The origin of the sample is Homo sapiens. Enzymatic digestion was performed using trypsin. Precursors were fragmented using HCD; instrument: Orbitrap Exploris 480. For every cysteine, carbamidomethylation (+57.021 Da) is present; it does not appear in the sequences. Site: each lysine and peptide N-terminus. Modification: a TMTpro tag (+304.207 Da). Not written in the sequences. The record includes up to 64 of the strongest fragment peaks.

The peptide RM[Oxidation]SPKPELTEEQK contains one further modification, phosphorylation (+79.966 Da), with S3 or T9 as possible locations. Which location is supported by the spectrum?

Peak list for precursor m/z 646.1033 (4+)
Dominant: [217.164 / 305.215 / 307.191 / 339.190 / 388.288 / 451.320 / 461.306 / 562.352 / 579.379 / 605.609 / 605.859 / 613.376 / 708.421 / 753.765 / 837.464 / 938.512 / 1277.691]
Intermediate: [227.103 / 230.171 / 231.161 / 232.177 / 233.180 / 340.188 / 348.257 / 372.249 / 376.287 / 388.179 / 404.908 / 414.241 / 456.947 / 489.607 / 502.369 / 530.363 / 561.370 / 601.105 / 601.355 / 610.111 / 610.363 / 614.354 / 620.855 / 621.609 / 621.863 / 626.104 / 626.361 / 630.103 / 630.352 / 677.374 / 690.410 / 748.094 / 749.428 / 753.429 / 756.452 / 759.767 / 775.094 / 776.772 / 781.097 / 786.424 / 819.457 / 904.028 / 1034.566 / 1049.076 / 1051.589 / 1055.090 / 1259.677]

Take y10 2+ at 904.028, y5 at 938.512 and y8 at 1277.691: this evidence fits S3 and not T9. The modification is assigned to S3: RM[Oxidation]S[Phospho]PKPELTEEQK.

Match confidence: 99%
Marked peaks: {"internal PE": 227.103, "b1 2+": 231.161, "intact tag": 305.215, "b3-H3PO4 2+": 339.190, "internal PEL": 340.188, "b3 2+": 388.179, "y1": 451.320, "internal PK-CO": 502.369, "internal PK": 530.363, "y2-H2O": 561.370, "y2-NH3": 562.352, "y2": 579.379, "p-H3PO4 4+": 621.609, "p-H3PO4 4+ 13C": 621.863, "p-CH4SO 4+": 630.103, "p-CH4SO 4+ 13C": 630.352, "b3-H3PO4": 677.374, "y3-H2O": 690.410, "y3": 708.421, "y4-H2O": 819.457, "y4": 837.464, "y10 2+": 904.028, "y5": 938.512, "y6-NH3": 1034.566, "y6": 1051.589, "y8-H2O": 1259.677, "y8": 1277.691}